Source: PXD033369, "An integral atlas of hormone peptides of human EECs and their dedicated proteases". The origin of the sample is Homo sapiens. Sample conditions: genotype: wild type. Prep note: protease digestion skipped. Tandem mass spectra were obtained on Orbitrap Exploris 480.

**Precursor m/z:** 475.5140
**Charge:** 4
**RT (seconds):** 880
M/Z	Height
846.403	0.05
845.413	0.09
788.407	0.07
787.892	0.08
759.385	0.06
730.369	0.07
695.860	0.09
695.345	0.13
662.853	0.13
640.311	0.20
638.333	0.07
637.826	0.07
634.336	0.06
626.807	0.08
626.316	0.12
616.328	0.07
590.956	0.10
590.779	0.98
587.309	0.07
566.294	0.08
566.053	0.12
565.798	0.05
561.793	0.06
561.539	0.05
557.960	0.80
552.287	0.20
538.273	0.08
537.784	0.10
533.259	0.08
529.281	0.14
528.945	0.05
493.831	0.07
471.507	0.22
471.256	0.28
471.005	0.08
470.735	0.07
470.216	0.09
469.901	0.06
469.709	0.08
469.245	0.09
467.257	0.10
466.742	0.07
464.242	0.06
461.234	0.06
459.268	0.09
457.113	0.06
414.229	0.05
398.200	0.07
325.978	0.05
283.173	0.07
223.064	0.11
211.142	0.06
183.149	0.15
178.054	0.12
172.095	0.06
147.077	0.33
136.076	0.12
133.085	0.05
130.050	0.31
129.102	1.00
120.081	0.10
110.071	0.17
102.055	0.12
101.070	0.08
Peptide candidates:
- KVPGKDTVTKDNGIRPSS (confidence 0.90)
Monoisotopic mass: 1898.0221 Da
Precursor error: +2.5 ppm
Intensity explained: 25%
Source protein: Trifunctional enzyme subunit beta, mitochondrial (HADHB, P55084)
Position in protein: 268-285
Organism: Homo sapiens
Stretches of unproven order: K1-V2, T9-K10, G13-S18
Fragment matches: 557.960 [y16^3] | 471.256 [precursor-17^4] | 471.507 [precursor-17^4 isotope] | 695.345 [y13^2] | 537.784 [y10^2] | 845.413 [y8] | 471.005 [precursor-18^4] | 787.892 [y15^2] | 638.333 [y12^2 isotope] | 616.328 [y6] | 587.309 [y11^2] | 730.369 [y7] | 637.826 [y12^2] | 759.385 [y14^2] | 211.142 [b2-17]